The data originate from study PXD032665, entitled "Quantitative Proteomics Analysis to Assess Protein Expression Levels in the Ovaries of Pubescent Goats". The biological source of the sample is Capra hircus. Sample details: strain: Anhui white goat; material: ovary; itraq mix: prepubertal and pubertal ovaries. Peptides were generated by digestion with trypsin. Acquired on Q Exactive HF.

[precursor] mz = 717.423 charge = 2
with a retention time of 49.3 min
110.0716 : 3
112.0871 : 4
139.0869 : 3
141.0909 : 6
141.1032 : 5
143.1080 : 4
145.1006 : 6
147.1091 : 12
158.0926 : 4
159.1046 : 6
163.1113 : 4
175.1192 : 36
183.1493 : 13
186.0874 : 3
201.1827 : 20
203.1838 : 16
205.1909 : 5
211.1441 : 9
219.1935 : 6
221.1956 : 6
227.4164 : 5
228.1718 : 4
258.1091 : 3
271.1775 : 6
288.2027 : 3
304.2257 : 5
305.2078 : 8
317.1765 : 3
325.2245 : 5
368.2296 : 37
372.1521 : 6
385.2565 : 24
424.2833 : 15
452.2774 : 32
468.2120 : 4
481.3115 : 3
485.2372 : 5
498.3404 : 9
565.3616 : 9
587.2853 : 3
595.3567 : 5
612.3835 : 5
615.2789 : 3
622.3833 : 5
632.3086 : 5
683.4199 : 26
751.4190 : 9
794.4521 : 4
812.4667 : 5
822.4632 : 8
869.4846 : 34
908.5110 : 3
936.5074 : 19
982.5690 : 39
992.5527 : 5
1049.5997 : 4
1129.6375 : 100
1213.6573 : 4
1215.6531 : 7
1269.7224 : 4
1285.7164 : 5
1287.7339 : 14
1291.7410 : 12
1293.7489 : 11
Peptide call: [iTRAQ8plex]-FLGEANIPLR (prob. 99%)
Elemental formula: C59[13C]7H108N17[15N]O17
Monoisotopic mass: 1432.8345 Da
Bond coverage: 9 of 9
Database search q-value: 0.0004
Observed mass: 1432.831 Da
Stretches of unproven order: none
Fragment annotation: 982.5690 y9 | 368.2296 y3-NH3 | 175.1192 y1 | 869.4846 y8 | 452.2774 b1 | 683.4199 y6 | 385.2565 y3 | 936.5074 b6 | 424.2833 a1 | 183.1493 IP-CO internal | 211.1441 IP internal | 565.3616 b2 | 498.3404 y4 | 822.4632 b5 | 372.1521 GEAN internal | 271.1775 y2-NH3 | 812.4667 y7 | 595.3567 y5-NH3 | 622.3833 b3 | 612.3835 y5 | 112.0871 imm. R-NH3 | 1049.5997 b7 | 158.0926 y1-NH3 | 794.4521 y7-H2O | 186.0874 AN internal | 481.3115 y4-NH3 | 258.1091 GEA internal | 908.5110 a6 | 288.2027 y2